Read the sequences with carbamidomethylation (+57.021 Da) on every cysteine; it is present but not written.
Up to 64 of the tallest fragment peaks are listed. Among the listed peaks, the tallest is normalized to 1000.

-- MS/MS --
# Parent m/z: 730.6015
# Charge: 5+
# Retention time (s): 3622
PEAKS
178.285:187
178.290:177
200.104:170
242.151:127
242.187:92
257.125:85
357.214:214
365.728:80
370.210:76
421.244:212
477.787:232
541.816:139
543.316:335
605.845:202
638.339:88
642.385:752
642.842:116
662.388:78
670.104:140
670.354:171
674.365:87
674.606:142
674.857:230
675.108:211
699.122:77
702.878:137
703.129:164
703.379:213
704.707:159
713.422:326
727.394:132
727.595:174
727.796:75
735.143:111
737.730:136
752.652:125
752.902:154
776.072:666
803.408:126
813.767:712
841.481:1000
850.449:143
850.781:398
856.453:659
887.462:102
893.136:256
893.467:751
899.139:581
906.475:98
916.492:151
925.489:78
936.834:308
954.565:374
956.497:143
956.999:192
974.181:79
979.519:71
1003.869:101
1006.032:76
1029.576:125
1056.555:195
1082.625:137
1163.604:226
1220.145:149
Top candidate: KTEALVAQIQQIDVTVTHTETEALLLEHNYIK (firm)
Theoretical neutral mass: 3647.9410 Da | Precursor error: +8.2 ppm | Cleavages seen: 16 of 31 | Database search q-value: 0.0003 | Protein's organism: Escherichia coli | Residues whose order the peaks leave open: K1-L5, T17-L24, H28-K32
Identified fragments: 674.365 [y5] | 803.408 [y6 +E] | 916.492 [y7 +L] | 1029.576 [y8 +L] | 956.497 [y16^2] | 1006.032 [y17^2 +V] | 1056.555 [y18^2 +T] | 704.707 [y18^3] | 737.730 [y19^3 +V] | 1163.604 [y20^2 +D] | 776.072 [y20^3] | 1220.145 [y21^2 +I] | 813.767 [y21^3] | 856.453 [y22^3 +Q] | 899.139 [y23^3 +Q] | 936.834 [y24^3 +I] | 979.519 [y25^3 +Q] | 543.316 [b5] | 642.385 [b6 +V] | 713.422 [b7 +A] | 357.214 [b7^2] | 841.481 [b8 +Q] | 421.244 [b8^2] | 954.565 [b9 +I] | 477.787 [b9^2] | 1082.625 [b10 +Q] | 541.816 [b10^2] | 605.845 [b11^2 +Q] | 662.388 [b12^2 +I] | 242.187 [y2-18] | 200.104 [internal-AQ] | 242.151 [internal-QI] | 257.125 [internal-QQ] | 370.210 [internal-QIQ] | 956.999 [y16^2 13C]

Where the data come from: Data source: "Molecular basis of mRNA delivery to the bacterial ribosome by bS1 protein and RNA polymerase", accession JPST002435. The sample was sourced from Escherichia coli. Experimental condition: fraction: peptide SEC fraction 5. The sample was digested using trypsin. Fragment spectra were generated by HCD and measured on Orbitrap Fusion Lumos.